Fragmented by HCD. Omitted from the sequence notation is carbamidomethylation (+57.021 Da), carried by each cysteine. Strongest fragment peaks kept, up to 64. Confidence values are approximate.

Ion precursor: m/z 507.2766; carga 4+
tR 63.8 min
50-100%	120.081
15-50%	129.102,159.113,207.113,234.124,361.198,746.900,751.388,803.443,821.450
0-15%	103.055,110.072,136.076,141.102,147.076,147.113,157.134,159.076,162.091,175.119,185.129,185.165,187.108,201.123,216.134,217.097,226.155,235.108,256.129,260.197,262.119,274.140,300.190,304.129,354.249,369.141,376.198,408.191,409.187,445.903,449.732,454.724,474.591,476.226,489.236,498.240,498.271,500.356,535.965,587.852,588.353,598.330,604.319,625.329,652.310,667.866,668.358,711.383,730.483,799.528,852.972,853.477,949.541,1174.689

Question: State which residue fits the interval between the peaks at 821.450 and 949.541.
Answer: The observed gap, 128.091, agrees with the residue mass of lysine (K), 128.095.

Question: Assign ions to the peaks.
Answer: y1 = 175.119, y5 = 625.329, y7 = 821.450, y8 = 949.541, y10 = 1174.689, y10++ = 587.852, y11++ = 667.866, y12++ = 711.383, y12+++ = 474.591, y13++ = 746.900, y13+++ = 498.271, y14++ = 803.443, y14+++ = 535.965, y15++ = 852.972, b2 = 235.108, b2-H2O = 217.097, b3-H2O = 304.129, a2 = 207.113, internal LA-CO = 157.134, internal AS = 159.076, internal SV-CO = 159.113, internal LA = 185.129, internal SV = 187.108, internal PK = 226.155, internal SSV-H2O = 256.129, internal SSV = 274.140, internal SVL = 300.190, internal PKK = 354.249, Imm-F = 120.081, Imm-Y = 136.076, y10++ 13C = 588.353

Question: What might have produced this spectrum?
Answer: FSSVLASCPKKPVSSYLR (confidence 0.99)

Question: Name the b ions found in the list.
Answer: b2.